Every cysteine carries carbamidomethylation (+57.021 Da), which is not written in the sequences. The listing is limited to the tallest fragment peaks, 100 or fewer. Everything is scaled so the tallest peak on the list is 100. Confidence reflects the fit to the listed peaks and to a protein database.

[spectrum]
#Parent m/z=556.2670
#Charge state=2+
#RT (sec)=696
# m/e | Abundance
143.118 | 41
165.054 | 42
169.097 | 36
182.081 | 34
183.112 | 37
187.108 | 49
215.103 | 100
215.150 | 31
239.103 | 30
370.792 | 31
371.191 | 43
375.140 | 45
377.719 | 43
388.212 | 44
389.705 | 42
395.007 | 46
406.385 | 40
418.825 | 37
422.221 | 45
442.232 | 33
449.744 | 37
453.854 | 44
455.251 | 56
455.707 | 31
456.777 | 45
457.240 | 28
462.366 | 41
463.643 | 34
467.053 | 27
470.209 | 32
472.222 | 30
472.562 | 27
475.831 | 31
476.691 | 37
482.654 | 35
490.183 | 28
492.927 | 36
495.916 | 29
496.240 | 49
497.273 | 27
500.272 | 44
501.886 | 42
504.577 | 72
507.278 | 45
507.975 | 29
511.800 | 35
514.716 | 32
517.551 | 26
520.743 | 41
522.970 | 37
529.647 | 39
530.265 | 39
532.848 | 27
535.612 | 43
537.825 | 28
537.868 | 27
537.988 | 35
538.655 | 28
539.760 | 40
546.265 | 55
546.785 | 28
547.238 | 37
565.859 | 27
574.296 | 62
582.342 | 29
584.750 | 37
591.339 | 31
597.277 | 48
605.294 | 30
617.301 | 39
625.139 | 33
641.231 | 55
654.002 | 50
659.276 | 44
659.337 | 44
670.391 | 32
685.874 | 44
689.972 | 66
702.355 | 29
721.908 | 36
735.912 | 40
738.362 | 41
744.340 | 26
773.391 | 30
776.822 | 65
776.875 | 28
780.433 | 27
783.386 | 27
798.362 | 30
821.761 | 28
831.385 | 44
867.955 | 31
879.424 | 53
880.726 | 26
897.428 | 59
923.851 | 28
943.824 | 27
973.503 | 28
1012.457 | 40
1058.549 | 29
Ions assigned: nothing assigned
Best candidate: no confident match

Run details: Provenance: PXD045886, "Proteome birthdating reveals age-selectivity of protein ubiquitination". The sample analysed here came from Homo sapiens. Conditions of this sample: treatment: vehicle (DMSO). Digestion was done with trypsin. Peptides were fragmented with HCD and the spectra were recorded on Orbitrap Fusion Lumos.